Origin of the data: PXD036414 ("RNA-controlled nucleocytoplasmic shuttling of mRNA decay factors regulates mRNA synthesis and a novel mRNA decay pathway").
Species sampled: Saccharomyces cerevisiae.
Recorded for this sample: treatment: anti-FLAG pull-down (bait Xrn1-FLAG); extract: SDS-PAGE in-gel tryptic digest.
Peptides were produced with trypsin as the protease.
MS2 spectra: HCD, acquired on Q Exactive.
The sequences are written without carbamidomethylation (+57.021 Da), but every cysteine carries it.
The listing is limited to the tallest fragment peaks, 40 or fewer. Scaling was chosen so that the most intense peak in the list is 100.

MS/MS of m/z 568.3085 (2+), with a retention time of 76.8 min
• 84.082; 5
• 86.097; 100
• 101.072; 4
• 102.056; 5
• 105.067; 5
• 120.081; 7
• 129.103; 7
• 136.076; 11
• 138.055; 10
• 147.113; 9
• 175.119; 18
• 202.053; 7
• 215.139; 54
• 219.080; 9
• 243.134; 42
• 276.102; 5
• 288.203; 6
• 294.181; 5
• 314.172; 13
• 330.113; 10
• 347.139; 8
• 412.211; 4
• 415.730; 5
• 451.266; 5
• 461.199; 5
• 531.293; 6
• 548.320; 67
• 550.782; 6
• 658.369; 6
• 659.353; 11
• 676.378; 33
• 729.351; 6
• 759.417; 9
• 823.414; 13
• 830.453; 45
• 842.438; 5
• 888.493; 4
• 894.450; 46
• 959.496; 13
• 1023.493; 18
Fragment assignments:
| m/z | ion |
|---|---|
| 147.11 | y(1) +K |
| 294.18 | y(2) +F |
| 729.35 | b(6) |
| 842.44 | b(7) +I |
| 129.10 | y(1)-H2O |
| 84.08 | Imm-K-NH3 |
| 86.10 | Imm-L/I |
| 102.06 | Imm-E |
| 120.08 | Imm-F |
Top hit: TNIRDEIFK (90%)
Modified residues: none | Formula: C50H82N14O16 | Theoretical neutral mass: 1134.6033 Da | Intensity explained: 23% | Backbone bonds with an ion: 3 of 8 | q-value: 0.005